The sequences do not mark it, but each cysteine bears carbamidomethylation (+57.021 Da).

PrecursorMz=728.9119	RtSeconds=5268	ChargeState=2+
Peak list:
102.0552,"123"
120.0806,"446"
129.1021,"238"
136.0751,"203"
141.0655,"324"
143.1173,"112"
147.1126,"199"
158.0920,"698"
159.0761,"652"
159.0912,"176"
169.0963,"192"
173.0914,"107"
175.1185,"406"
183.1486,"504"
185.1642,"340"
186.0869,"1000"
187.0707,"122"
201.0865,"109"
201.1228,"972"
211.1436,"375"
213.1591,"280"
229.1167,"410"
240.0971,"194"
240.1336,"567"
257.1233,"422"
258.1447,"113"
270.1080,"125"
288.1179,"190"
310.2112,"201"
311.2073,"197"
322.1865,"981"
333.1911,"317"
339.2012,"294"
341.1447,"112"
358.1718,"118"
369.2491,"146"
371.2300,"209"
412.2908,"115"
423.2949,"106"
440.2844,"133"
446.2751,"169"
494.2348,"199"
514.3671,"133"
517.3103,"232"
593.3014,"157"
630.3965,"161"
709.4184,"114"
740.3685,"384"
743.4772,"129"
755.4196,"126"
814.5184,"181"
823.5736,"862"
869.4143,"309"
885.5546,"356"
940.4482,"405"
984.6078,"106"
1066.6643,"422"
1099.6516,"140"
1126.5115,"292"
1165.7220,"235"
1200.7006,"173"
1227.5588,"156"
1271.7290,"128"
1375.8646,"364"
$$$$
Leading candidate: NAATDVAALLALWK - 0.99
Modifications: none
Calculated mass: 1455.8086 Da
Explained intensity: 30%
Observed mass: 1455.809 Da
Residues whose order the peaks leave open: N1-A2, D5-V6
Fragment annotation: 129.1021 (y1-H2O); 147.1126 (y1); 158.0920 (a2); 159.0912 (immonium W); 186.0869 (b2); 240.0971 (b3-NH3); 257.1233 (b3); 270.1080 (internal-ATD-H2O); 288.1179 (internal-ATD); 333.1911 (y2); 341.1447 (b4-NH3); 358.1718 (b4); 369.2491 (internal-AALL); 446.2751 (y3); 517.3103 (y4); 630.3965 (y5); 743.4772 (y6); 814.5184 (y7); 885.5546 (y8); 1099.6516 (y10); 1200.7006 (y11); 1271.7290 (y12)

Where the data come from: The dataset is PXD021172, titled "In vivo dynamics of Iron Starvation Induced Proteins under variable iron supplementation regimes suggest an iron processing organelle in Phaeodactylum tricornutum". The sample originates from Phaeodactylum tricornutum. Experimental condition: material: cells. The peptides result from digestion with trypsin. Acquired on Q Exactive Plus.